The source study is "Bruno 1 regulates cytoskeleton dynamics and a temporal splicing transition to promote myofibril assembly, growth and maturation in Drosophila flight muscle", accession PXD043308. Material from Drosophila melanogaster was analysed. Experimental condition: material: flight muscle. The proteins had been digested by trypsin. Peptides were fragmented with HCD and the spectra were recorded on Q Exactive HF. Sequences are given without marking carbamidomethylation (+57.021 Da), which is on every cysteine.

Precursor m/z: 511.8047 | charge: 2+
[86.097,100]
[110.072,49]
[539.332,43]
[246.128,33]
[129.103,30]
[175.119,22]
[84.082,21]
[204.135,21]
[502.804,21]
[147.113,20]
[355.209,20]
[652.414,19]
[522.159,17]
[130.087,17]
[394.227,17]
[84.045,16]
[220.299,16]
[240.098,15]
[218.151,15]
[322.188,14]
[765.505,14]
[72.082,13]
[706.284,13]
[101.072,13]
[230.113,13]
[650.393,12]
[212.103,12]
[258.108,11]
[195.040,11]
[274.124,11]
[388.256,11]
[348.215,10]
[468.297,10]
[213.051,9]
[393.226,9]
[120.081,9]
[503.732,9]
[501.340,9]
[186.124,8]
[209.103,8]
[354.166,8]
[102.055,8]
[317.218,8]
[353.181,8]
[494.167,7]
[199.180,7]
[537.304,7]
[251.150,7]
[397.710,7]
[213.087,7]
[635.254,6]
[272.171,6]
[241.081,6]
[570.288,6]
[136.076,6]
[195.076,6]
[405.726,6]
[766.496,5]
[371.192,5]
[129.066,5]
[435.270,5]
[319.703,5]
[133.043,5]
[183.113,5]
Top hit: QELIALHAK - high
Intensity explained: 63%
Source protein: Large ribosomal subunit protein eL19 (RpL19, P36241)
Organism: Drosophila melanogaster
Precursor neutral mass: 1021.595 Da
Interpreted peaks:
[86.097,100] <imm(L/I)>
[110.072,49] <imm(H)>
[539.332,43] <y_5>
[246.128,33] <none>
[129.103,30] <y_1-H2O>
[175.119,22] <none>
[84.082,21] <imm(K-NH3)>
[204.135,21] <none>
[502.804,21] <precursor-H2O++>
[147.113,20] <y_1>
[355.209,20] <y_3>
[652.414,19] <y_6>
[522.159,17] <none>
[130.087,17] <y_1-NH3>
[394.227,17] <b_7-H2O++>
[84.045,16] <imm(E-H2O)>
[220.299,16] <none>
[240.098,15] <b_2-H2O>
[218.151,15] <y_2>
[322.188,14] <internal-ALH>
[765.505,14] <y_7>
[72.082,13] <none>
[706.284,13] <none>
[101.072,13] <a_1>
[230.113,13] <a_2>
[650.393,12] <b_6-H2O>
[212.103,12] <none>
[258.108,11] <b_2>
[195.040,11] <none>
[274.124,11] <none>
[388.256,11] <none>
[348.215,10] <none>
[468.297,10] <y_4>
[213.051,9] <none>
[393.226,9] <internal-ALHA>
[120.081,9] <none>
[503.732,9] <none>
[501.340,9] <none>
[186.124,8] <none>
[209.103,8] <internal-HA>
[354.166,8] <b_3-NH3>
[102.055,8] <imm(E)>
[317.218,8] <none>
[353.181,8] <b_3-H2O>
[494.167,7] <none>
[199.180,7] <none>
[537.304,7] <b_5-H2O>
[251.150,7] <internal-LH>
[397.710,7] <none>
[213.087,7] <none>
[635.254,6] <none>
[272.171,6] <none>
[241.081,6] <b_2-NH3>
[570.288,6] <none>
[136.076,6] <none>
[195.076,6] <none>
[405.726,6] <none>
[766.496,5] <none>
[371.192,5] <b_3>
[129.066,5] <none>
[435.270,5] <internal-IALH>
[319.703,5] <none>
[133.043,5] <none>
[183.113,5] <none>